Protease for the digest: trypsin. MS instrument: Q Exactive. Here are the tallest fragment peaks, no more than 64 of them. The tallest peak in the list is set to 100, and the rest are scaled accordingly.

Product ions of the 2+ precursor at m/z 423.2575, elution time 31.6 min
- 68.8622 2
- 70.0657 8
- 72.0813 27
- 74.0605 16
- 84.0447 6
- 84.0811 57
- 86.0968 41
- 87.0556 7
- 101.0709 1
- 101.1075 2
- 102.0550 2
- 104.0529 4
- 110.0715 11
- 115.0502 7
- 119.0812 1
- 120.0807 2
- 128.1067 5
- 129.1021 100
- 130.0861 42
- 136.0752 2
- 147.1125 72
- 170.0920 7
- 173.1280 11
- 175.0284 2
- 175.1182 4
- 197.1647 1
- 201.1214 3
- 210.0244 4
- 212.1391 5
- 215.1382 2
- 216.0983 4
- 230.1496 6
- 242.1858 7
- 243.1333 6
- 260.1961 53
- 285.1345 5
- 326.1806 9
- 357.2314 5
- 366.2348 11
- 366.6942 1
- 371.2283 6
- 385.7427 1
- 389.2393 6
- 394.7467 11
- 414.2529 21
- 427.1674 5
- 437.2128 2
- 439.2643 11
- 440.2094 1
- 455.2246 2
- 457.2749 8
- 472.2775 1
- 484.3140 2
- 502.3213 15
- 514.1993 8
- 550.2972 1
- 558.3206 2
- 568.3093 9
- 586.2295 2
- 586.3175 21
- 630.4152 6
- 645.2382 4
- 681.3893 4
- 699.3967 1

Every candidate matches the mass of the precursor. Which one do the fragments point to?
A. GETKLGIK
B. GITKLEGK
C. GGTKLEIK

Select C (GGTKLEIK). Matching b and y ions: 5 for A, 3 for B and 12 for C.

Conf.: high
Annotation: y1 (147.1125); y2 (260.1961); y3 (389.2393); y4 (502.3213); y5 (630.4152); y6 2+ (366.2348); y7 2+ (394.7467); b2 (115.0502); b3 (216.0983); b5 (457.2749); b6 (586.3175); b7 (699.3967); y1-H2O (129.1021); y1-NH3 (130.0861); y2-H2O (242.1858); y3-H2O (371.2283); y4-H2O (484.3140); y6-H2O 2+ (357.2314); y7-H2O 2+ (385.7427); b4-H2O (326.1806); b5-H2O (439.2643); b6-H2O (568.3093); b7-H2O (681.3893); a2 (87.0556); a6 (558.3206); p-H2O 2+ (414.2529); internal-TK-H2O (212.1391); internal-LE-CO (215.1382); internal-TK (230.1496); internal-LE (243.1333); internal-TKLE (472.2775); immonium T (74.0605); immonium E-H2O (84.0447); immonium K-NH3 (84.0811); immonium L/I (86.0968); immonium K (101.1075); immonium E (102.0550)